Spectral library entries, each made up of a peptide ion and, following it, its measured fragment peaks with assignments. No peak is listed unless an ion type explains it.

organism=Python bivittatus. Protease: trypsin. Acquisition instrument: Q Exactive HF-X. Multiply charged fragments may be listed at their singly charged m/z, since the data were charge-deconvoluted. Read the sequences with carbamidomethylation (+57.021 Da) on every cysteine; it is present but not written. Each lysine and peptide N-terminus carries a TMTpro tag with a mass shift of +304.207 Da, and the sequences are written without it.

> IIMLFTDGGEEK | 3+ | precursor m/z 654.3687
115.0506 3 int(GG)
120.0811 70 immonium F
187.0714 6 int(GE)
217.0820 6 int(TD)
230.0773 4 int(DGG)
231.1129 6 int(FT-H2O)
244.0928 4 int(GGE)
249.1236 6 int(FT)
274.1034 5 int(TDG)
305.2145 10 cleaved tag
390.3037 9 a1
418.2986 33 b1
451.3202 56 y1
531.3828 47 b2
562.3521 15 y2-H2O
580.3629 44 y2
634.4291 4 a3
662.4232 100 b3
691.3947 3 y3-H2O
709.4052 12 y3
747.5118 7 a4
766.4271 12 y4
775.5073 92 b4
823.4488 20 y5
894.5801 4 a5
922.5758 19 b5
938.4755 11 y6
1023.6220 6 b6
1039.5216 6 y7
1138.6490 3 b7
Estimated confidence: near certain, 99%

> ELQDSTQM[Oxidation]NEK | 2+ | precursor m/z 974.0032
305.2143 15 cleaved tag
434.2570 44 b1
451.3200 34 y1
547.3411 20 b2
580.3627 11 y2
675.3989 20 b3
694.4054 19 y3
777.4427 19 y4-CH4SO
790.4267 48 b4
841.4410 8 y4
877.4575 12 b5
905.4993 7 y5-CH4SO
978.5068 11 b6
1006.5466 9 y6-CH4SO
1093.5800 25 y7-CH4SO
1106.5642 19 b7
1157.5789 12 y7
1189.6006 8 b8-CH4SO
1208.6082 12 y8-CH4SO
1336.6666 7 y9-CH4SO
1432.6898 11 b10-CH4SO
1449.7495 11 y10-CH4SO
1946.9972 100 prec
Estimated confidence: near certain, 99%

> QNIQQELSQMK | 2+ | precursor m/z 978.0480
305.2143 11 cleaved tag
405.2778 4 a1
433.2731 21 b1
451.3199 26 y1
547.3163 21 b2
582.3606 17 y2
632.4051 11 a3
660.4001 23 b3
693.3910 3 y3-NH3
710.4193 9 y3
788.4588 18 b4
797.4512 22 y4
910.5355 13 y5
916.5172 12 b5
1039.5818 11 y6
1045.5601 21 b6
1150.6129 4 y7-NH3
1158.6439 17 b7
1167.6362 9 y7
1227.6632 4 b8-H2O
1245.6761 8 b8
1278.6730 5 y8-NH3
1295.6954 10 y8
1355.7212 6 b9-H2O
1373.7365 7 b9
1408.7814 4 y9
1504.7745 4 b10
1522.8185 7 y10
1955.0847 100 prec
Estimated confidence: near certain, 99%

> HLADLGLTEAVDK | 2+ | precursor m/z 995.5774
110.0716 5 immonium H
305.2143 18 cleaved tag
414.2784 10 a1
442.2733 35 b1
451.3199 53 y1
555.3572 23 b2
566.3467 19 y2
626.3952 12 b3
665.4157 7 y3
736.4529 11 y4
741.4213 42 b4
854.5059 13 b5
865.4940 11 y5
911.5261 11 b6
966.5417 5 y6
967.5456 6 y6 isotope
1024.6127 12 b7
1136.6486 15 y8
1249.7323 18 y9
1325.7426 8 b10
1364.7590 8 y10
1435.7998 12 y11
1548.8835 10 y12
1990.1459 100 prec
Estimated confidence: near certain, 99%